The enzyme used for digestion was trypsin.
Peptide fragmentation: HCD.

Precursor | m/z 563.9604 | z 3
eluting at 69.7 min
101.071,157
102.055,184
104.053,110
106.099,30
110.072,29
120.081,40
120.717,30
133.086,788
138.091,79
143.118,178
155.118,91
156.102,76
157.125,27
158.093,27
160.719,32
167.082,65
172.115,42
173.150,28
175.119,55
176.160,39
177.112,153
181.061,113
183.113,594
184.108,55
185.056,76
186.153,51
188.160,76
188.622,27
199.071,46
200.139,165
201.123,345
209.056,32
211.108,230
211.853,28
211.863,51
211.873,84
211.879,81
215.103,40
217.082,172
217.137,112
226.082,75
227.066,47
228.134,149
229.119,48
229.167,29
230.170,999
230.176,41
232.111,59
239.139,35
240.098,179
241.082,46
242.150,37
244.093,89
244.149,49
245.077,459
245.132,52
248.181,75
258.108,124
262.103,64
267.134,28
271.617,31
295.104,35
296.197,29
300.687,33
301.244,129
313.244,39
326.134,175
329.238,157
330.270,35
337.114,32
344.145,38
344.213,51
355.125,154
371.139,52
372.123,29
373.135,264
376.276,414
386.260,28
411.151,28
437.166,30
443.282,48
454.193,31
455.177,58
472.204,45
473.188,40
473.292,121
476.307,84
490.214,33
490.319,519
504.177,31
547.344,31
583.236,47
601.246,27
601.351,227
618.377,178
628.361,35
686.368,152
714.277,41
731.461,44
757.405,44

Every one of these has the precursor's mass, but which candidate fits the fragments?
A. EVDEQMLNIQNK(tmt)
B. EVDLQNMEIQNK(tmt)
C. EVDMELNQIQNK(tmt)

(A)
Compare the matched b and y ions: 8 for A, 6 for B and 6 for C.

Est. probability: 99%
Peak annotations: 101.071 imm Q, 102.055 a1, 104.053 imm M, 201.123 a2, 211.108 b2-H2O, 229.119 b2, 230.170 cleaved tag, 326.134 b3-H2O, 344.145 b3, 355.125 int(DEQ-H2O), 373.135 int(DEQ), 376.276 y1, 455.177 b4-H2O, 472.204 int(VDEQ), 473.188 b4, 473.292 y2-NH3, 490.319 y2, 504.177 int(DEQM), 583.236 b5-H2O, 601.246 b5, 601.351 y3-NH3, 618.377 y3, 714.277 b6-H2O, 731.461 y4